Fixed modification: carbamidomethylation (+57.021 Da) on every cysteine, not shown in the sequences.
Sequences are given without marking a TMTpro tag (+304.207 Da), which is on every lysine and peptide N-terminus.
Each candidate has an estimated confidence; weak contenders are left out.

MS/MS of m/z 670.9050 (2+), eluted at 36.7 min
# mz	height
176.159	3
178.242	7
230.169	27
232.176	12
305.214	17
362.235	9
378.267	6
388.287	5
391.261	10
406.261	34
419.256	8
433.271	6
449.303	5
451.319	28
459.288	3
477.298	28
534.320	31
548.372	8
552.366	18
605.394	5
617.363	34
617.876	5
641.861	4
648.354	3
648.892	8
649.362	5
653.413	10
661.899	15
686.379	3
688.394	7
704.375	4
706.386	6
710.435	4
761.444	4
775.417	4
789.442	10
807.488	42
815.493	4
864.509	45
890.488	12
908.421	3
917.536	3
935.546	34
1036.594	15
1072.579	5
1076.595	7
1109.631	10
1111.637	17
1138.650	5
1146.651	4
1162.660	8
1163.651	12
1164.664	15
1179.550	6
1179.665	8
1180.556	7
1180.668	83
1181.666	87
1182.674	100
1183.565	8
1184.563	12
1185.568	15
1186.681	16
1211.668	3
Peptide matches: {"TAGPGTTK": "99%"}
Modifications: only the fixed ones | Molecular formula: C46[13C]14H103N11[15N]4O18 | Mass error: -0.2 ppm | Matched intensity: 36% | Cleavages seen: 7 of 7 | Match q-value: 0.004 | Protein match: Microtubule-associated protein 1B (MAP1B, P46821) | Residues: 2336-2343 | Neutral mass: 1339.795 Da
Peak assignments:
305.214: cleaved tag
378.267: a1
406.261: b1
449.303: a2
451.319: y1
459.288: b2-H2O
477.298: b2
534.320: b3
552.366: y2
653.413: y3
661.899: parent-H2O^2+
688.394: b5
710.435: y4
761.444: a6
789.442: b6
807.488: y5
864.509: y6
890.488: b7
917.536: y7-H2O
935.546: y7

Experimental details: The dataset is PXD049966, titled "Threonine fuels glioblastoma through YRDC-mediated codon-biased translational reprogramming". Taxonomy: Homo sapiens. Sample details: strain: GSC456; material: glioblastoma stem cells; health: glioblastoma; fraction: 04. Peptides were generated by digestion with trypsin. Instrument and fragmentation method: Orbitrap Fusion Lumos, HCD.